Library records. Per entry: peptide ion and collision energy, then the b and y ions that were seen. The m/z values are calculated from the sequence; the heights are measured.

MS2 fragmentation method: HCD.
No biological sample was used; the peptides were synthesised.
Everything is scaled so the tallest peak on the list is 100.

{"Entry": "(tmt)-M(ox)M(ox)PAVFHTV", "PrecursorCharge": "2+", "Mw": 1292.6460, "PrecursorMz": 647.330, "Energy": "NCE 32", "productMz": [110.071,219.134,356.193,377.206,503.261,538.267,588.791,602.330,692.331,770.420,791.399,938.468,1075.527], "relInt": [100,12,33,5,10,25,18,4,9,2,29,36,2], "ion": ["immonium H","y2","y3","b1","y4","b7++","b8++","y5","b4","y7","b5","b6","b7"]}

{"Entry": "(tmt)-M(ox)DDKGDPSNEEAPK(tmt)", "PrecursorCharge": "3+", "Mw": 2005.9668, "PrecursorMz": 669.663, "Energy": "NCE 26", "productMz": [237.168,376.276,454.205,473.328,544.366,546.247,550.793,603.269,667.790,673.408,732.312,767.830,802.451,907.403,916.494], "relInt": [6,8,12,100,27,12,32,14,29,28,20,28,14,36,7], "ion": ["y2++","y1","b6++","y2","y3","b8++","y8++","b9++","b10++","y4","b11++","b12++","y5","b6","y6"]}

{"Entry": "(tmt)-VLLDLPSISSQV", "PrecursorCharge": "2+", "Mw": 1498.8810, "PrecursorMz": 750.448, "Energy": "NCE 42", "productMz": [118.086,246.145,329.239,442.323,555.407,670.434,783.518,880.570,967.603], "relInt": [1,3,18,20,11,100,38,2,7], "ion": ["y1","y2","b1","b2","b3","b4","b5","b6","b7"]}

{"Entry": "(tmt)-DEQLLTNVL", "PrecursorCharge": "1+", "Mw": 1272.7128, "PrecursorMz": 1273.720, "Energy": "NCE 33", "productMz": [345.197,474.240,602.298,715.382,800.488,828.466,929.514,1043.557,1142.625], "relInt": [19,24,73,100,13,82,38,52,28], "ion": ["b1","b2","b3","b4","y7","b5","b6","b7","b8"]}

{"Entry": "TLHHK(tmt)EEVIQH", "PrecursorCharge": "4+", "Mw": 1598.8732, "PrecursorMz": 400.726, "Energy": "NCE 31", "productMz": [156.077,215.139,245.132,284.135,325.857,352.198,368.871,397.219,401.894,416.901,423.761,462.588,488.282,496.288,500.282,552.804,556.319,602.338,624.849,754.373], "relInt": [100,5,4,9,3,9,6,16,2,10,8,22,12,5,9,30,11,11,18,4], "ion": ["y1","b2","b4++","y2","b6+++","b3","b7+++","y3","b8+++","y8+++","b5++","y9+++","b6++","y4","y10+++","b7++","y7++","b8++","y8++","y6"]}

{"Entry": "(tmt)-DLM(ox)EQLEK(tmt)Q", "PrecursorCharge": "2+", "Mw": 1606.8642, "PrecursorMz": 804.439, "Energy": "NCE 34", "productMz": [345.197,458.281,504.334,605.317,633.377,731.405,734.359,746.461,862.418,874.520,1003.562], "relInt": [100,35,48,4,26,13,9,22,4,13,13], "ion": ["b1","b2","y2","b3","y3","b8++","b4","y4","b5","y5","y6"]}

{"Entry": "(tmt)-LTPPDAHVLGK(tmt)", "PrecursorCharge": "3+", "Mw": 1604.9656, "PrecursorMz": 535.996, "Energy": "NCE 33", "productMz": [343.254,376.276,391.758,427.276,433.297,444.302,481.269,530.803,546.381,581.843,587.345,632.367,645.450,753.434,782.509,824.472], "relInt": [7,7,11,17,55,20,100,28,100,6,5,1,33,25,1,39], "ion": ["b1","y1","y5++","y6++","y2","b2","b7++","b8++","y3","y9++","b9++","y10++","y4","b5","y5","b6"]}

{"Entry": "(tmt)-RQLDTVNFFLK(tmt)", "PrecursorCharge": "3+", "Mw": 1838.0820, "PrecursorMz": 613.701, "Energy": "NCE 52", "productMz": [193.639,257.669,314.211,371.724,376.276,386.271,422.248,471.782,489.360,514.330,528.804,627.414,636.428,742.441,843.489,897.540,942.557,1056.600], "relInt": [10,14,6,100,46,22,9,2,24,4,4,4,7,19,3,1,1,3], "ion": ["b1++","b2++","b3++","b4++","y1","b1","b5++","b6++","y2","b2","b7++","b3","y3","b4","b5","y5","b6","b7"]}

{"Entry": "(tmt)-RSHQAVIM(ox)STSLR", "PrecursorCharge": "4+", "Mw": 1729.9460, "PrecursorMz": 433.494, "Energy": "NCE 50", "productMz": [175.119,193.639,237.155,246.812,288.203,305.685,369.714,375.235,386.271,405.233,454.767,473.303,476.283,563.315,610.362,738.421,809.458], "relInt": [47,1,2,3,6,49,100,19,5,46,7,7,7,11,15,5,5], "ion": ["y1","b1++","b2++","b4+++","y2","b3++","b4++","y3","b1","b5++","b6++","b2","y4","y5","b3","b4","b5"]}

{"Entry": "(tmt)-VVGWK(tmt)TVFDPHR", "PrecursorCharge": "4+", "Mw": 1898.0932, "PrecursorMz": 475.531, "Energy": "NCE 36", "productMz": [156.593,175.119,205.119,312.178,329.239,336.167,409.231,410.238,428.307,485.328,514.836,524.258,565.360,614.895,671.326,688.429,745.942,770.394], "relInt": [2,28,24,16,22,1,100,19,14,31,64,7,40,11,21,3,13,4], "ion": ["y2++","y1","y3++","y2","b1","y5++","y3","y8+++","b2","b3","b5++","y4","b6++","b7++","y5","b8++","b9++","y6"]}

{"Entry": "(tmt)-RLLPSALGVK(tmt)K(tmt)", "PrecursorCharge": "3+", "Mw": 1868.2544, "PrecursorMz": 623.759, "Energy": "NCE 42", "productMz": [306.723,355.250,367.270,376.276,386.271,398.766,416.805,434.284,445.315,490.826,499.355,501.857,519.337,537.376,580.892,612.439,629.418,685.960,733.534,742.502,747.500,796.524,867.561,889.624,980.645,1002.708,1037.667,1136.735,1257.829], "relInt": [5,3,10,100,66,13,9,14,36,8,13,17,13,9,6,21,71,14,26,9,18,3,15,20,4,5,10,5,8], "ion": ["b3++","b4++","y2++","y1","b1","b5++","y3++","b6++","y4++","b7++","b2","y5++","b8++","y6++","y7++","b3","y8++","y9++","y2","y10++","b10++","b5","b6","y4","b7","y5","b8","b9","y8"]}

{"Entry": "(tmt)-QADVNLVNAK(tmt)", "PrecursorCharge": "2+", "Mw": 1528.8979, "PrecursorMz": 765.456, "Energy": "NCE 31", "productMz": [358.229,376.276,429.266,447.313,544.293,561.356,643.361,660.424,773.508,870.488,887.551,969.557,986.620,1083.600,1101.646,1154.637,1172.684], "relInt": [49,35,21,27,100,59,30,33,19,40,37,43,70,26,22,19,46], "ion": ["b1","y1","b2","y2","b3","y3","b4","y4","y5","b6","y6","b7","y7","b8","y8","b9","y9"]}